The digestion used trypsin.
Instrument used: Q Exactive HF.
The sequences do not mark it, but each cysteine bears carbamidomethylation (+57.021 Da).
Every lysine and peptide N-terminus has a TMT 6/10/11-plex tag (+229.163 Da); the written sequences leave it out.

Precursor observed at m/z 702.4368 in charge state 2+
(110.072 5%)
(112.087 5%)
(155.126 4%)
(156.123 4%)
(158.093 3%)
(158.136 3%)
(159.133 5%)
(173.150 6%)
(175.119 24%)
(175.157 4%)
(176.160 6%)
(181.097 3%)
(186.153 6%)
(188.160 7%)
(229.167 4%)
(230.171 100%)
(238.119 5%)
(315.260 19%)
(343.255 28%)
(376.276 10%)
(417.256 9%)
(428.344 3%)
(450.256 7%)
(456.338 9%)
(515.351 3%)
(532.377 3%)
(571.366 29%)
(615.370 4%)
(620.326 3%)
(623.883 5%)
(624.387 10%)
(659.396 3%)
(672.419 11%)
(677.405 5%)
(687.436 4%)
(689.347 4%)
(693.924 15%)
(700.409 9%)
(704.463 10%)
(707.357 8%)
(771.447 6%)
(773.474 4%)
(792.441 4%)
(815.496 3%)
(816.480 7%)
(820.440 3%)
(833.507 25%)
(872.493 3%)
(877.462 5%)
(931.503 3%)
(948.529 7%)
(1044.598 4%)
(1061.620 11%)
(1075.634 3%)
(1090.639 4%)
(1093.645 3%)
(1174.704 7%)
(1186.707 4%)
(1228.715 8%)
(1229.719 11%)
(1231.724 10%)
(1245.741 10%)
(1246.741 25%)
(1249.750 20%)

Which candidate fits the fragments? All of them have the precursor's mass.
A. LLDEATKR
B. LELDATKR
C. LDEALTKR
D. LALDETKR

Answer: A

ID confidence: 99%
Peak assignments: 230.171 whole tag; 571.366 b3+; 343.255 b1+; 833.507 y5+; 175.119 y1+; 315.260 a1+; 693.924 p-NH3++; 1061.620 y7+; 704.463 y4+; 456.338 b2+; 417.256 y5++; 700.409 b4+; 816.480 y5-NH3+; 948.529 y6+; 771.447 b5+; 112.087 imm R-NH3; 687.436 y4-NH3+; 1044.598 y7-NH3+; 515.351 y2-NH3+; 931.503 y6-NH3+; 872.493 b6+; 815.496 y5-H2O+; 659.396 int. EATK; 158.093 y1-NH3+; 428.344 a2+; 532.377 y2+